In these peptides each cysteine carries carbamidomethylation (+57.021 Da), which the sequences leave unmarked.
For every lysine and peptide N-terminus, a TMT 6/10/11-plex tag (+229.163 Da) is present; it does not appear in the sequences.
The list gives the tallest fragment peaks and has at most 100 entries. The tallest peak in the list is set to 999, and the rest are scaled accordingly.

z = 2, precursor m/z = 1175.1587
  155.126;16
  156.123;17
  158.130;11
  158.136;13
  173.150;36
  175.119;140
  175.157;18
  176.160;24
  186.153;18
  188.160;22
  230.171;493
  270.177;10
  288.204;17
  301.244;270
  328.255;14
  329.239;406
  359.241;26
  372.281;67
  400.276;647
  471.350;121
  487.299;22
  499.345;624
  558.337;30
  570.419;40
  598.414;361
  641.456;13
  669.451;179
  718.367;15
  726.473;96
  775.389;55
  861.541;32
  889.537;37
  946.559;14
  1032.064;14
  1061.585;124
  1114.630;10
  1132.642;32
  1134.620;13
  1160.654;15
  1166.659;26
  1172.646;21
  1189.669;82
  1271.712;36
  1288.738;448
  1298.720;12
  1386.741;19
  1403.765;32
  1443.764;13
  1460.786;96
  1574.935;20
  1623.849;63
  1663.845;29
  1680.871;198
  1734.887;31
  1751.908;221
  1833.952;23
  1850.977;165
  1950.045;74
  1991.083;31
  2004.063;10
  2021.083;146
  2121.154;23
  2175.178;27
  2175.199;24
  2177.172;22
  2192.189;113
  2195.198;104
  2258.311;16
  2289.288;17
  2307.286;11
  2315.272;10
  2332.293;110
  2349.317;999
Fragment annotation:
mz,ion
175.119,y1 +R
288.204,y2 +L
359.241,y3 +A
487.299,y4 +Q
558.337,y5 +A
718.367,y6 +C
775.389,y7 +G
1132.642,y8 +K
1189.669,y9 +G
1288.738,y10 +V
1403.765,y11 +D
1460.786,y12 +G
1623.849,y13 +Y
1680.871,y14 +G
1751.908,y15 +A
1850.977,y16 +V
1950.045,y17 +V
2021.083,y18 +A
329.239,b1 +V
400.276,b2 +A
499.345,b3 +V
598.414,b4 +V
669.451,b5 +A
726.473,b6 +G
889.537,b7 +Y
946.559,b8 +G
1061.585,b9 +D
1160.654,b10 +V
1574.935,b12 +GK
1991.083,b16
2175.199,b18 +AL
1172.646,y9-NH3
1271.712,y10-NH3
1386.741,y11-NH3
1443.764,y12-NH3
1663.845,y14-NH3
1734.887,y15-NH3
1833.952,y16-NH3
2004.063,y18-NH3
301.244,a1
372.281,a2
471.350,a3
570.419,a4
641.456,a5
861.541,a7
2349.317,precursor
230.171,whole tag
Best candidate: VAVVAGYGDVGKGCAQALR
Confidence in the match: 99%
Modifications: only the fixed ones
Theoretical neutral mass: 2348.3040 Da
Precursor mass error: -0.5 ppm
Share of listed intensity explained: 90%
Cleavages seen: 18 of 18
Protein: Adenosylhomocysteinase (AHCY, P23526)
Position in protein: 215-233
Organism: Homo sapiens
Precursor neutral mass: 2348.303 Da
Order not shown by the fragments: none

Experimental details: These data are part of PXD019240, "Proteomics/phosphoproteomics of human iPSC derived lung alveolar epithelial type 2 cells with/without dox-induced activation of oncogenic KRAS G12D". This sample is of Homo sapiens origin. Digest: trypsin. MS instrument: Q Exactive HF-X. The peak lists were processed by MaxQuant, which moves fragments of known charge to their 1+ m/z.